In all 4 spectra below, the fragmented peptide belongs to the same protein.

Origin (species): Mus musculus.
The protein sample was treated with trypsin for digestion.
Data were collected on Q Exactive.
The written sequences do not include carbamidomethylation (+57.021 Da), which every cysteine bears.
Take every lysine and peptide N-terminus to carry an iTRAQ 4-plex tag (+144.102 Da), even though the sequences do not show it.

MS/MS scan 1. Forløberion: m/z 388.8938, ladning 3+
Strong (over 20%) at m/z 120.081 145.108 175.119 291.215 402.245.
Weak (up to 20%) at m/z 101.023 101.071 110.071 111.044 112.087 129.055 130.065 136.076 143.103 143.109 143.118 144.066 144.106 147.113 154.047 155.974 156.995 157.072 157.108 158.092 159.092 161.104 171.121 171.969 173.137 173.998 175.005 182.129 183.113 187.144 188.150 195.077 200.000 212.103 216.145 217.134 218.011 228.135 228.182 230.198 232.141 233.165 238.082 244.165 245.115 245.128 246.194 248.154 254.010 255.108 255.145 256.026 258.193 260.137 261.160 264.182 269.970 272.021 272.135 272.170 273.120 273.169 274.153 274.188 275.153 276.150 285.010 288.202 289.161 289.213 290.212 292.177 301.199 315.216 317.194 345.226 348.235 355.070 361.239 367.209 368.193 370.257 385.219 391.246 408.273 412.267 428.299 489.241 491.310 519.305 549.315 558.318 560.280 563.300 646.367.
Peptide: FVQPFLNR
Chance of being right: 99%
Alternatives: nothing close
Labelled peaks:
mz,ion
101.071,imm Q
112.087,imm R-17
120.081,imm F
145.108,tag ion
157.108,y1-18
158.092,y1-17
175.119,y1
264.182,a1
272.135,y2-17
289.161,y2
292.177,b1
385.219,y3-17
391.246,b2
402.245,y3
491.310,a3
519.305,b3
549.315,y4
646.367,y5

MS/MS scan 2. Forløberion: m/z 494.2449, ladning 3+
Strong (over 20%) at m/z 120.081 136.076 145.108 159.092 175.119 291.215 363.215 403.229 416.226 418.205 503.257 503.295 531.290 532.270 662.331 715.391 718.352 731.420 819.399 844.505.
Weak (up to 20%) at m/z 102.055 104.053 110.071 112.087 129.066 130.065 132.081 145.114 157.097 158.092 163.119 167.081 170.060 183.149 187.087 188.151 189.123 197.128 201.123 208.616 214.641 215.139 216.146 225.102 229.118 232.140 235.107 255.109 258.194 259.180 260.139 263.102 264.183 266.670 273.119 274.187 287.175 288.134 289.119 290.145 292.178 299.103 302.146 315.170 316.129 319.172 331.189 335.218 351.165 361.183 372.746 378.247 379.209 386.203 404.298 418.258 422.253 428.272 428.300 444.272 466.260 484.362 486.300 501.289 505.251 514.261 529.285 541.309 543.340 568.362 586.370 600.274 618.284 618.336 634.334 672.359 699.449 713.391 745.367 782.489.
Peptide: SEGLMTWELDR
Chance of being right: 99%
Alternatives: nothing close
Labelled peaks:
mz,ion
102.055,imm E
104.053,imm M
112.087,imm R-17
145.108,tag ion
158.092,y1-17
159.092,imm W
175.119,y1
201.123,internal LD-28
229.118,internal LD
232.140,b1
260.139,internal TW-28
273.119,y2-17
288.134,internal TW
290.145,y2
316.129,internal WE
351.165,y5-17^2
361.183,b2
386.203,y3-17
403.229,y3
418.205,b3
503.295,a4
514.261,y4-18
531.290,b4
532.270,y4
634.334,a5
662.331,b5
718.352,y5
745.367,b6-18
819.399,y6

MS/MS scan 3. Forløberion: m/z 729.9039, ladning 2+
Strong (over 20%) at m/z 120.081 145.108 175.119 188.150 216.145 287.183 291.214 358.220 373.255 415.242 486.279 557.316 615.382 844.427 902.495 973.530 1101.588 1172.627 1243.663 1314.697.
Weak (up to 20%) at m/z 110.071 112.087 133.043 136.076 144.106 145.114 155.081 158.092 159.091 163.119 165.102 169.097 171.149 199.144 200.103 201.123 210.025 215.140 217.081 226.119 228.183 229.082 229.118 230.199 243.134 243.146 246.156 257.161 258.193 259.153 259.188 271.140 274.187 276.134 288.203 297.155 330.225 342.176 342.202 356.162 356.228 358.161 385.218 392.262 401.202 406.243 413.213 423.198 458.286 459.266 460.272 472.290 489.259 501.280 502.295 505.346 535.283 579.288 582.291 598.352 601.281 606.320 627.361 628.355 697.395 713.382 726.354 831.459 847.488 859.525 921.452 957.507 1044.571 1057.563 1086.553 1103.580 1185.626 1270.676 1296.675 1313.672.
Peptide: AAAGAAATDLEVVR
Chance of being right: 99%
Alternatives: nothing close
Labelled peaks:
mz,ion
112.087,imm R-17
145.108,tag ion
158.092,y1-17
171.149,internal VV-28
175.119,y1
188.150,a1
199.144,internal VV
200.103,internal AAG
201.123,internal DL-28
215.140,internal LE-28
216.145,b1
217.081,internal TD
229.118,internal DL
243.134,internal LE
257.161,y2-17
259.188,a2
271.140,internal AAGA
274.187,y2
287.183,b2
330.225,a3
342.202,internal LEV
356.228,y3-17
358.161,internal DLE
358.220,b3
373.255,y3
401.202,internal ATDL
415.242,b4
458.286,a5
486.279,b5
502.295,y4
557.316,b6
598.352,y5-17
615.382,y5
628.355,b7
713.382,y6-17
831.459,y7
844.427,b9
902.495,y8
957.507,b10
973.530,y9
1044.571,y10
1086.553,b11
1101.588,y11
1172.627,y12
1185.626,b12
1243.663,y13

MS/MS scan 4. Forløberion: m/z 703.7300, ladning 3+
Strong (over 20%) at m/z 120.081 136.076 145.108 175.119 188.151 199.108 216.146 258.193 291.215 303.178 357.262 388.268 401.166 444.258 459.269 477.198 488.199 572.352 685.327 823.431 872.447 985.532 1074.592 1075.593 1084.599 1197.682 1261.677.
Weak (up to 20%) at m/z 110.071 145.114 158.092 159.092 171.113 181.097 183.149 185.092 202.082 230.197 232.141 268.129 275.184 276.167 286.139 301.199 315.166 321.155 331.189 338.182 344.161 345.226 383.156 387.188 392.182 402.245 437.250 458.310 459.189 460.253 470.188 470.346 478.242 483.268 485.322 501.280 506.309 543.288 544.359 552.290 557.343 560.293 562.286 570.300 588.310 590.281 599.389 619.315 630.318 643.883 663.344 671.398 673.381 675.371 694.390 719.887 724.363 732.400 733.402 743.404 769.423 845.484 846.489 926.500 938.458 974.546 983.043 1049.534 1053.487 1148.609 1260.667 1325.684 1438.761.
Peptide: ISNIVIKDDVASEVYR
Chance of being right: 99%
Alternatives: nothing close
Labelled peaks:
mz,ion
136.076,imm Y
145.108,tag ion
158.092,y1-17
175.119,y1
230.197,a1
258.193,b1
286.139,internal DVA
315.166,internal SNI
321.155,y2-17
338.182,y2
345.226,b2
387.188,internal VASE
392.182,internal EVY
401.166,internal DDVA
437.250,y3
459.269,b3
544.359,a4
572.352,b4
643.883,b9^2
663.344,y10^2
719.887,y11^2
724.363,y6
769.423,y12^2
823.431,y7
926.500,y15^2
938.458,y8
1053.487,y9
1325.684,y10
1438.761,y11

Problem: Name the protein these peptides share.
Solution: GPI-anchor transamidase component PIGS (Pigs, Q6PD26).

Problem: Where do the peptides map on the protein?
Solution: AAAGAAATDLEVVR (2-15), FVQPFLNR (254-261), SEGLMTWELDR (415-425), ISNIVIKDDVASEVYR (452-467).

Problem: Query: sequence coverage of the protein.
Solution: 9% of the sequence (49 out of 555 residues).